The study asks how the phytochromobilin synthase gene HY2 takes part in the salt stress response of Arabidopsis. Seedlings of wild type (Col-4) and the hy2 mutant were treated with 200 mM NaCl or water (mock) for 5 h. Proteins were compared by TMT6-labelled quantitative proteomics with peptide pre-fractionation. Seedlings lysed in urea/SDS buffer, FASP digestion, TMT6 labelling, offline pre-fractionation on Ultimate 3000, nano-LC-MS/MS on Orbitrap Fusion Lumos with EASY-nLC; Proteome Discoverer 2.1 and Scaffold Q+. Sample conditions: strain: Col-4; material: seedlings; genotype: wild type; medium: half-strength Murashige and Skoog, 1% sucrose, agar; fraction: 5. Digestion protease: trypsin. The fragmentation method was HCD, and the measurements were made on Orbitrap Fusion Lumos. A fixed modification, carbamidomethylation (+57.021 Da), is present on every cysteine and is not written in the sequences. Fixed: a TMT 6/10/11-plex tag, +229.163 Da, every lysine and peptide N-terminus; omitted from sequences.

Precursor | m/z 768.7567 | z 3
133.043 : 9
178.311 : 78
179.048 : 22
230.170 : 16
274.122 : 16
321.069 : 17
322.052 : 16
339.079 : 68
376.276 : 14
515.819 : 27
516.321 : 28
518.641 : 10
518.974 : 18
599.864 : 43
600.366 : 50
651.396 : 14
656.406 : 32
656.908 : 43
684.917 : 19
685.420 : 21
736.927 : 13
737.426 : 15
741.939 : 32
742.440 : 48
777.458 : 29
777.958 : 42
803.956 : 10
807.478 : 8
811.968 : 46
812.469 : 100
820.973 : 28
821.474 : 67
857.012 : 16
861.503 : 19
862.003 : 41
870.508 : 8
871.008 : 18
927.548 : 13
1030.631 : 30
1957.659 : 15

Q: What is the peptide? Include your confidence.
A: KDSIQPALGNASVIICC, near certain, 99%

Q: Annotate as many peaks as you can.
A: [(179.048, "y1"), (339.079, "y2"), (1030.631, "b5"), (515.819, "b5^2+"), (599.864, "b7^2+"), (656.406, "b8^2+"), (684.917, "b9^2+"), (741.939, "b10^2+"), (777.458, "b11^2+"), (820.973, "b12^2+"), (870.508, "b13^2+"), (321.069, "y2-H2O"), (811.968, "b12-H2O^2+"), (861.503, "b13-H2O^2+"), (274.122, "int. IC"), (133.043, "imm. C(cam)"), (230.170, "intact tag"), (516.321, "b5^2+ isotope"), (600.366, "b7^2+ isotope"), (656.908, "b8^2+ isotope"), (685.420, "b9^2+ isotope"), (742.440, "b10^2+ isotope"), (777.958, "b11^2+ isotope")]

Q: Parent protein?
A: Protein TIC 62, chloroplastic (TIC62, Q8H0U5), residues 153 to 169 (shared; other genes: 4).